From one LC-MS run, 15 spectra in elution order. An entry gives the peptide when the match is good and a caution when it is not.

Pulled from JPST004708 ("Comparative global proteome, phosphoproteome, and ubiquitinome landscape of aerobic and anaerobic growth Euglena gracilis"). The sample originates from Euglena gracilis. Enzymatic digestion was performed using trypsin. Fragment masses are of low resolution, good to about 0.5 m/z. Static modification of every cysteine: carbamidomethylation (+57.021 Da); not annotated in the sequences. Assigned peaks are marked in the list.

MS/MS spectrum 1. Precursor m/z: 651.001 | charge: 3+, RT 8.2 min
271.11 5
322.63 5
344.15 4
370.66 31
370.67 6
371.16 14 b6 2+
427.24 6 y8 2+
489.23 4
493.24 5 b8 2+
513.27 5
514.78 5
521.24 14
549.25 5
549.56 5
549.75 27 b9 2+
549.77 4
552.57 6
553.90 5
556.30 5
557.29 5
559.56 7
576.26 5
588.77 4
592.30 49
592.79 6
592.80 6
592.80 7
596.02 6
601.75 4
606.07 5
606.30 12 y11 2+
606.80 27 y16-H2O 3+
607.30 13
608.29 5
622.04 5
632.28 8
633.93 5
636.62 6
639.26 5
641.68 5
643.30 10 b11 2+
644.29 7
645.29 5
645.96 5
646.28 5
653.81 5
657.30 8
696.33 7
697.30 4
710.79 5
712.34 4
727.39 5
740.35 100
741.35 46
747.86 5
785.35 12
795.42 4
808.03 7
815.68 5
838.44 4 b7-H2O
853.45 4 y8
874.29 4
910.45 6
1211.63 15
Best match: DAQAK[+114.0429]LDELEGALHQAK
Confidence: high, 90%
Alternatives: -

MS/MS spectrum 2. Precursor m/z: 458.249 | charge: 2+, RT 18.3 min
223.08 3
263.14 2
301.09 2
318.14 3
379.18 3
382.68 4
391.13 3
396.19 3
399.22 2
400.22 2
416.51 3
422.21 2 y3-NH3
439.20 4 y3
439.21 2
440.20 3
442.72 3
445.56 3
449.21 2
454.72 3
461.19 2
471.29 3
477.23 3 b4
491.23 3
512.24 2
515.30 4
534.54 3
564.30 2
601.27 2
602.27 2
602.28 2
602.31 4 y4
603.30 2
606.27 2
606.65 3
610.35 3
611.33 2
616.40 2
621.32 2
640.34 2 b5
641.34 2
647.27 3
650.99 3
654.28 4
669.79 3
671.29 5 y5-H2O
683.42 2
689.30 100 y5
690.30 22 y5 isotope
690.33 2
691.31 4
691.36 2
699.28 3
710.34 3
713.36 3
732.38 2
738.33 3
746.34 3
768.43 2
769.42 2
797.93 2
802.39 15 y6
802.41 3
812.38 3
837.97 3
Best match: LISYYTR
Confidence: very high, 99%
Alternatives: -

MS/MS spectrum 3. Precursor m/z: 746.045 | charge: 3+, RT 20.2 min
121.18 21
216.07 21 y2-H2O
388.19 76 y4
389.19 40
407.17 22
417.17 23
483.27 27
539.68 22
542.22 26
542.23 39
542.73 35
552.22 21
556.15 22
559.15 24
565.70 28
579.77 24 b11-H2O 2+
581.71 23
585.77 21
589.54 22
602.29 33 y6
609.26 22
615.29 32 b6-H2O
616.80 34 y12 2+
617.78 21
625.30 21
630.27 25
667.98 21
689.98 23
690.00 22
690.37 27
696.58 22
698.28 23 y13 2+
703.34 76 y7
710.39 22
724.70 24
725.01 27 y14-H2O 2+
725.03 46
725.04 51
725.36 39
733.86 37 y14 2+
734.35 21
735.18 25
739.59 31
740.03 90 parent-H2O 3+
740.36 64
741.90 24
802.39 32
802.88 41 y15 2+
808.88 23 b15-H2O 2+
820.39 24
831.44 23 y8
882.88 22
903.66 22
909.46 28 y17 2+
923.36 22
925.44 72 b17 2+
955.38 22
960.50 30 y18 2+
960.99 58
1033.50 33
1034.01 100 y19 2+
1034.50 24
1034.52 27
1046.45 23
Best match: GLM[+15.9949]TTIHAYTATQKTVDGPSK
Confidence: very high, 99%
Alternatives: -

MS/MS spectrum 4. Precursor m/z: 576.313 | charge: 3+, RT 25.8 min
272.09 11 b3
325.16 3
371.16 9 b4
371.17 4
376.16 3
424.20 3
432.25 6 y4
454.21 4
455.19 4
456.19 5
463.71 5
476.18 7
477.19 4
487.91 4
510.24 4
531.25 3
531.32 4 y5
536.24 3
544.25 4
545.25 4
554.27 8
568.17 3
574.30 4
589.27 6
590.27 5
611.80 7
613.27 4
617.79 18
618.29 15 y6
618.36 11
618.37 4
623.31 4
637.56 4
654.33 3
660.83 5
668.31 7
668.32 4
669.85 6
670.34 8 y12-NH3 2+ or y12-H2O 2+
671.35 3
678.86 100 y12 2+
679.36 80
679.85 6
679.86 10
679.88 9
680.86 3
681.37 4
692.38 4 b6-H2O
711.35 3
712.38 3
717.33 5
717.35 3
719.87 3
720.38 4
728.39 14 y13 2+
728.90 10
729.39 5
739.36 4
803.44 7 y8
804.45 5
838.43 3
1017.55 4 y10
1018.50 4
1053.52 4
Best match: GDVVPK[+114.0429]DVNASVATIK
Confidence: high, 90%
Alternatives: -

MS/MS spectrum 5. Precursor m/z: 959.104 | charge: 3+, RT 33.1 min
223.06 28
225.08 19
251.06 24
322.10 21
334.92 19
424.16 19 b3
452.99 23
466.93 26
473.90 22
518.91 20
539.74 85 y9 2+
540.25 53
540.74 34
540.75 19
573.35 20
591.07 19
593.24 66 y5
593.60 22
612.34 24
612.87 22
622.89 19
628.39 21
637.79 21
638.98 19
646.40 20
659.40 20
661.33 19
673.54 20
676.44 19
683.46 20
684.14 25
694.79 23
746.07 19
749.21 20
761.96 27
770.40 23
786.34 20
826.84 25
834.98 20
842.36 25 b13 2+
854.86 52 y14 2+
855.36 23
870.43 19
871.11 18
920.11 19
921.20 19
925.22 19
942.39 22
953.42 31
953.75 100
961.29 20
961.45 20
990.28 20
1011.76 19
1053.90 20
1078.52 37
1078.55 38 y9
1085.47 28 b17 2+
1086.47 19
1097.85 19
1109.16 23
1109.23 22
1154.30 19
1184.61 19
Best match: LM[+15.9949]YLSK[+114.0429]STNPEECNPQFLAEM[+15.9949]AR
Confidence: high, 90%
Alternatives: -

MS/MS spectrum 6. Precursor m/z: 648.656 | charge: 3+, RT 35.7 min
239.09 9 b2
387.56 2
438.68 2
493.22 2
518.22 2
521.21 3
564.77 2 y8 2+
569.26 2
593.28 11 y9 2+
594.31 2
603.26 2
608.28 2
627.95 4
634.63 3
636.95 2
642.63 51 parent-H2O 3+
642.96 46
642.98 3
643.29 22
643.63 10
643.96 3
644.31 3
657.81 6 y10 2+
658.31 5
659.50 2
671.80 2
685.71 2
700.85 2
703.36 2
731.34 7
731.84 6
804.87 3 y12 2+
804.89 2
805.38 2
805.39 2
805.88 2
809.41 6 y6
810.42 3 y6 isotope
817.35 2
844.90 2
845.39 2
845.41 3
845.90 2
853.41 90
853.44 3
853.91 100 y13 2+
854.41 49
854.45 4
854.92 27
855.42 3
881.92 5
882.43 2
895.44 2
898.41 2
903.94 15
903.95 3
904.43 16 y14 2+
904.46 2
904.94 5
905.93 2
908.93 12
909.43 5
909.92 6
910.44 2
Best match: HTPFFEGYRPQFYVR
Confidence: high, 90%
Alternatives: -

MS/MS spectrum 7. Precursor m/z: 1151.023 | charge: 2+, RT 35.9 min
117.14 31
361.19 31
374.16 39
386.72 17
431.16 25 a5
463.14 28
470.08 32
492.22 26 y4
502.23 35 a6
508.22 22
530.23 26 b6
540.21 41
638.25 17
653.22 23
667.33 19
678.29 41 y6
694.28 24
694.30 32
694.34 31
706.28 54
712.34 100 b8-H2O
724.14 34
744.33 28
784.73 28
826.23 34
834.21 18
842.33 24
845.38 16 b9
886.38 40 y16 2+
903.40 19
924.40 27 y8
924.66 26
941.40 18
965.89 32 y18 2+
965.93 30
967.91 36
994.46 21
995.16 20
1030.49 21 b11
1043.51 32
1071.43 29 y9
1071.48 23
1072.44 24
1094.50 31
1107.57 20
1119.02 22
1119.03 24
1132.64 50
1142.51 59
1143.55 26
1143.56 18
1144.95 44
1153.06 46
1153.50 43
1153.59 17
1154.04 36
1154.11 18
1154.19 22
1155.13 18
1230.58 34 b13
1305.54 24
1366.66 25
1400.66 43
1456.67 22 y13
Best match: GTNVSATVDGQLSM[+15.9949]VM[+15.9949]GEDMVK
Confidence: moderate, 70%
Alternatives: GTNVSATVDGQLSM[+15.9949]VMGEDM[+15.9949]VK (very low, 15%); something else (very low, 15%)
The doubt is over which residue is modified.

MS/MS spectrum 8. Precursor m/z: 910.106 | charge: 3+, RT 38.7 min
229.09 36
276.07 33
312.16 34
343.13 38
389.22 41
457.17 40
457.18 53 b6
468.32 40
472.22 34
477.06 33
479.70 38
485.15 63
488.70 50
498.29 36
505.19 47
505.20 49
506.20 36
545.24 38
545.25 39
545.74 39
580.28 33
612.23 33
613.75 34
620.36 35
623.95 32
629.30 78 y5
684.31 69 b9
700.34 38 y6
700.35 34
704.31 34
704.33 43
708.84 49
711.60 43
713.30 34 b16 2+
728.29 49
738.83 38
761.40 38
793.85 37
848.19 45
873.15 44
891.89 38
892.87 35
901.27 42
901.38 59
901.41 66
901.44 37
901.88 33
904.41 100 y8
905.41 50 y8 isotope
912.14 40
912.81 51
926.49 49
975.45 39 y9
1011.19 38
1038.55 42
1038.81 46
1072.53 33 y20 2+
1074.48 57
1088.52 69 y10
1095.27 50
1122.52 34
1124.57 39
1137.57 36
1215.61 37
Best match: DGGAGVAGVVDQPLTSSELAGM[+15.9949]APEQQK
Confidence: high, 90%
Alternatives: -

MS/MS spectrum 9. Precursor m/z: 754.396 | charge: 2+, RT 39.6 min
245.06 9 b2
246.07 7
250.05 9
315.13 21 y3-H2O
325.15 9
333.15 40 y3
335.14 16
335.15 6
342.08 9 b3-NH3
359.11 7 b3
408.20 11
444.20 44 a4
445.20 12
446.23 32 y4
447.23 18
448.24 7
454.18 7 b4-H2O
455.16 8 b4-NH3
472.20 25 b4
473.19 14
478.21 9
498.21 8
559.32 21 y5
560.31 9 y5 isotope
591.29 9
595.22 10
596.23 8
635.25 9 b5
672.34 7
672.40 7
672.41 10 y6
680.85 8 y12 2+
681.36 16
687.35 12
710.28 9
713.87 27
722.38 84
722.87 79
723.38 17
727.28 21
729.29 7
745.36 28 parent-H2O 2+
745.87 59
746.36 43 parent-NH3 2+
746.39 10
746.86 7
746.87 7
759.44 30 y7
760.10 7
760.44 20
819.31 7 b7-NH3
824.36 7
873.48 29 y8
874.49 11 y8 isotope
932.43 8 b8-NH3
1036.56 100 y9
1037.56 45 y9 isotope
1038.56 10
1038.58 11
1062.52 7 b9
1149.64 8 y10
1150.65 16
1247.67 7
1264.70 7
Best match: M[+15.9949]PNIYNSLLIEGK
Confidence: very high, 99%
Alternatives: -

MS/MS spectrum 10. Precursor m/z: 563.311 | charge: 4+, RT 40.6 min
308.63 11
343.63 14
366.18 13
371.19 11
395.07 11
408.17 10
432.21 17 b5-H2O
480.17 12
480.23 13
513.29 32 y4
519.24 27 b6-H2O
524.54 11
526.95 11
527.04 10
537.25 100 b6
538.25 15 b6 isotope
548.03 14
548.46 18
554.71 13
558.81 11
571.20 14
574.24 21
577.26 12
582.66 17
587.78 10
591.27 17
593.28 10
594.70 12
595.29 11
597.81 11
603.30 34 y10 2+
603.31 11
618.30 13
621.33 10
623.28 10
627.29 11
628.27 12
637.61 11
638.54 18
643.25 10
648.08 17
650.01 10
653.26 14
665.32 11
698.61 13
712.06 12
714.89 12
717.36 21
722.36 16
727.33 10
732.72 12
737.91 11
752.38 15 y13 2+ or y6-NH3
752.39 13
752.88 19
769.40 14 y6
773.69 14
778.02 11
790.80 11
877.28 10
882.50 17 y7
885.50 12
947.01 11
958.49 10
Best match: HVVGGSPLANLADHLQQPLQR
Confidence: very high, 99%
Alternatives: -

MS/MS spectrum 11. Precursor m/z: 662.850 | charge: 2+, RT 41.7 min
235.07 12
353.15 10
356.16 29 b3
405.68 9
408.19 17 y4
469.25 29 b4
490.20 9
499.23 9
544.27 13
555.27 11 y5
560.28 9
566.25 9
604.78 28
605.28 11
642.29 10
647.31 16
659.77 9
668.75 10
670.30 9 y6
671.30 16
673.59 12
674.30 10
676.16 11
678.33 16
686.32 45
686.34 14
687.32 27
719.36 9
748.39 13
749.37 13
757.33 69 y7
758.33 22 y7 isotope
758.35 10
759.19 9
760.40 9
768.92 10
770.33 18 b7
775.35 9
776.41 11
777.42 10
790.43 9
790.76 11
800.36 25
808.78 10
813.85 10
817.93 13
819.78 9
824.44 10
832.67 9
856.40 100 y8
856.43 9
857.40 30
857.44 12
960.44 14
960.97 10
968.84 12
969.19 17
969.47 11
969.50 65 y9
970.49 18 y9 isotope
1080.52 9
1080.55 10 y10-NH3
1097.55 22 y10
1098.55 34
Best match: VQQLVSDFFGGK
Confidence: very high, 99%
Alternatives: -

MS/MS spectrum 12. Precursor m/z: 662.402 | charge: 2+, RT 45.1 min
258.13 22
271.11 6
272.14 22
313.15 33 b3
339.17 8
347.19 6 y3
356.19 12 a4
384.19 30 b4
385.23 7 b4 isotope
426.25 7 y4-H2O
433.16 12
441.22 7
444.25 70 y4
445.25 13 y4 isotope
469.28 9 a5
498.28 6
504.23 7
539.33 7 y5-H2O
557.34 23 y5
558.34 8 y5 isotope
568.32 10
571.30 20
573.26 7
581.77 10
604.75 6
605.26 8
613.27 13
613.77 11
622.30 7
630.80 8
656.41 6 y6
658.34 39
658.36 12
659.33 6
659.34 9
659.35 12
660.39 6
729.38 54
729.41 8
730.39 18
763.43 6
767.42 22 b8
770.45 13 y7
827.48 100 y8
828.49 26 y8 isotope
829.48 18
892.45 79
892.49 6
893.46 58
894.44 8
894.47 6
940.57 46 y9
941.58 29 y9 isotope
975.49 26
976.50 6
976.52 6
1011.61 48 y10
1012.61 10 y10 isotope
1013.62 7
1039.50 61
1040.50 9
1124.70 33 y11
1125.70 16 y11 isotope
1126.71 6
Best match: AQLAIGNVLPLSK
Confidence: very high, 99%
Alternatives: -

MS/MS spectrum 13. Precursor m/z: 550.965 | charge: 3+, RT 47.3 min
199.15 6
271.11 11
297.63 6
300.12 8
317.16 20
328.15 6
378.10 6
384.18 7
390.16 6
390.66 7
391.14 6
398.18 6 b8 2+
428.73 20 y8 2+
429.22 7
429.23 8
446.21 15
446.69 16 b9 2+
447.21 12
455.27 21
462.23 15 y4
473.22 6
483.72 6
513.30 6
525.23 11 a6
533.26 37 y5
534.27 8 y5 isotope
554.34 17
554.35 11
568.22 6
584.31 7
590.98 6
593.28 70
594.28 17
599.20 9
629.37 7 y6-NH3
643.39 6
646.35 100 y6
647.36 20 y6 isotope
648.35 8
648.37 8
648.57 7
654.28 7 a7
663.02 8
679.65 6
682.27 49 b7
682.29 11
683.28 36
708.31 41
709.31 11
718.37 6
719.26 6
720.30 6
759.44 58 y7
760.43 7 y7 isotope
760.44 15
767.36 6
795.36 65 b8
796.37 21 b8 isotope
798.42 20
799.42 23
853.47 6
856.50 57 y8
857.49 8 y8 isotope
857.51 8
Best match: GGLGHMEIPLIADVTK
Confidence: high, 90%
Alternatives: -

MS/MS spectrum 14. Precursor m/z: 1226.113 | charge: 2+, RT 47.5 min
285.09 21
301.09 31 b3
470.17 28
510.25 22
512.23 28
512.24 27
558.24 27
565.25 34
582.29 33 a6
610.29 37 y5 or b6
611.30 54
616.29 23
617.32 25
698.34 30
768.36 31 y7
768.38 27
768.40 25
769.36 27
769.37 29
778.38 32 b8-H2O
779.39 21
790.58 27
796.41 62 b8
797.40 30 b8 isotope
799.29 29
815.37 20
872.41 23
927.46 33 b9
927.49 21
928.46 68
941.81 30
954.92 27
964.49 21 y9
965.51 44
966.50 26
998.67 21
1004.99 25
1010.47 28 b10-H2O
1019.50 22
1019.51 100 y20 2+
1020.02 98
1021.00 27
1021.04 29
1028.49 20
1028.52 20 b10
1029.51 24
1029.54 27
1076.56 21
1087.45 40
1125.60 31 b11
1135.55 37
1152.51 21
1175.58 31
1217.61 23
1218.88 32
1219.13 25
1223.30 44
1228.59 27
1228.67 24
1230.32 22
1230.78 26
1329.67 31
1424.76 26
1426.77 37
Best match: GDQLPVSVMTPGGTFPVGTTQYAK
Confidence: high, 90%
Alternatives: -

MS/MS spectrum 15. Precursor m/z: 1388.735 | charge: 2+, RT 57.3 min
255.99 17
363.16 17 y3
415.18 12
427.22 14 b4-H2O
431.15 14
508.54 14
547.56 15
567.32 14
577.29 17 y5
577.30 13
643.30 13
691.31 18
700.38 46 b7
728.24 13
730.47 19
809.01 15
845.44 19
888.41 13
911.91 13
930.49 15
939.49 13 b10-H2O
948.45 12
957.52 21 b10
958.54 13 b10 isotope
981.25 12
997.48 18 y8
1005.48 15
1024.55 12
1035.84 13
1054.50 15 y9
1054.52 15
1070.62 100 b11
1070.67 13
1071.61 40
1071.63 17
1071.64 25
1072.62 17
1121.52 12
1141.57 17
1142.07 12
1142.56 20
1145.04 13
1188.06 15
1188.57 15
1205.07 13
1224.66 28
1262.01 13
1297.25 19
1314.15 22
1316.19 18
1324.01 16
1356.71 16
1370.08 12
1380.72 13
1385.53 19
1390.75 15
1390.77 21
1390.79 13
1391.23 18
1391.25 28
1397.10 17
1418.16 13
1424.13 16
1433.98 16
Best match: LAM[+15.9949]LGVVGSLIPELQGQGAWYTLSEK
Confidence: high, 90%
Alternatives: -